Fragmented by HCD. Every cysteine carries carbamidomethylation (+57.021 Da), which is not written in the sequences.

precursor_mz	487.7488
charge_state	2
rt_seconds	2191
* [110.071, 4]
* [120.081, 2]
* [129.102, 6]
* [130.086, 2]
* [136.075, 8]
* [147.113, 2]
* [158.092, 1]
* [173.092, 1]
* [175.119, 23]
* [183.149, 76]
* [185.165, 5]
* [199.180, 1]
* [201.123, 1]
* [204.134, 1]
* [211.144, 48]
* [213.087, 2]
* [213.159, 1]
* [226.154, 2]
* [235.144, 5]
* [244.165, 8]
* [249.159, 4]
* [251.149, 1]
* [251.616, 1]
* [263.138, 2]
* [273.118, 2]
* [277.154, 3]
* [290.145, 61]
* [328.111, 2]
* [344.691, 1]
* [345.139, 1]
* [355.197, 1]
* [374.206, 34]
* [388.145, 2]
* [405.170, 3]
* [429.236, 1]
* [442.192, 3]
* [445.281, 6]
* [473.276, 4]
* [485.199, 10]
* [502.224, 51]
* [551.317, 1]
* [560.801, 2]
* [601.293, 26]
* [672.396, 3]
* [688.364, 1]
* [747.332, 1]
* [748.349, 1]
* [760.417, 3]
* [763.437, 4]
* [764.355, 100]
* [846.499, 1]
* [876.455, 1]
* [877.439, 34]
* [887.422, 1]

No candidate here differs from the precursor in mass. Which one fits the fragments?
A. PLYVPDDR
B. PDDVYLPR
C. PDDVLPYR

Option: A; peptide: PLYVPDDR. Ion matches (b and y): 11 for A, 4 for B and 4 for C.

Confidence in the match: secure, 99%
Fragment assignments: 136.075 -> imm. Y; 158.092 -> y1-NH3; 175.119 -> y1; 183.149 -> a2; 211.144 -> b2; 213.087 -> int PD; 235.144 -> int YV-CO; 249.159 -> int LY-CO; 251.616 -> y4++; 263.138 -> int YV; 273.118 -> y2-NH3; 277.154 -> int LY; 290.145 -> y2; 328.111 -> int PDD; 374.206 -> b3; 388.145 -> y3-NH3; 405.170 -> y3; 445.281 -> a4; 473.276 -> b4; 485.199 -> y4-NH3; 502.224 -> y4; 601.293 -> y5; 747.332 -> y6-NH3; 764.355 -> y6; 877.439 -> y7